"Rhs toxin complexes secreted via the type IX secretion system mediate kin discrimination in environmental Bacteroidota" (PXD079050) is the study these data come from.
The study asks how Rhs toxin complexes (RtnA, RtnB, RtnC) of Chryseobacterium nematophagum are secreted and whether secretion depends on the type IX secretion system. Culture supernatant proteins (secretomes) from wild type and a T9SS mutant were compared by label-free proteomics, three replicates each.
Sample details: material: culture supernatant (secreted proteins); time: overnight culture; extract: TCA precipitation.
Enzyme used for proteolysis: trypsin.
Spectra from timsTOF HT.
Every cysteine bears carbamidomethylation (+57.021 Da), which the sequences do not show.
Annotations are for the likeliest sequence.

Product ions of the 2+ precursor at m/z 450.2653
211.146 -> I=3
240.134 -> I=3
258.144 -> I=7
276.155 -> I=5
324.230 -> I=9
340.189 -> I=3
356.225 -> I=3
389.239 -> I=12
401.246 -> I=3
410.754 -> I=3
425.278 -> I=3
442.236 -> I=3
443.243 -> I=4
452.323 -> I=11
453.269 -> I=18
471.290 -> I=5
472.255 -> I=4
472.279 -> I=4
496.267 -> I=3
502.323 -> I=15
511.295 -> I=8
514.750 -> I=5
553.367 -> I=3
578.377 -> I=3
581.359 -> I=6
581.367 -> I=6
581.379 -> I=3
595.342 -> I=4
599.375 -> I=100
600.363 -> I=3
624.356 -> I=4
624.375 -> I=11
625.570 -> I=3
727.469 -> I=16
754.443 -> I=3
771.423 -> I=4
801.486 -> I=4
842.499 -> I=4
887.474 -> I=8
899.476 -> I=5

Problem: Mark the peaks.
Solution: 276.155 y(2) +EK | 389.239 y(3) +I | 502.323 y(4) +L | 842.499 y(7) +PDK | 511.295 b(5) | 624.375 b(6) +I | 258.144 y(2)-H2O

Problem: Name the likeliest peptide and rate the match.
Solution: GPDKLIEK
Match probability: 90%

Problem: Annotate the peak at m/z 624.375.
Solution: Peak at m/z 624.375, assigned b(6): the first 6 residues (GPDKLI), charge 1+.

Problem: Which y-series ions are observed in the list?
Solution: y2, y3, y4 and y7.

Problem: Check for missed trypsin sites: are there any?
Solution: Count: 1. Location: after K4.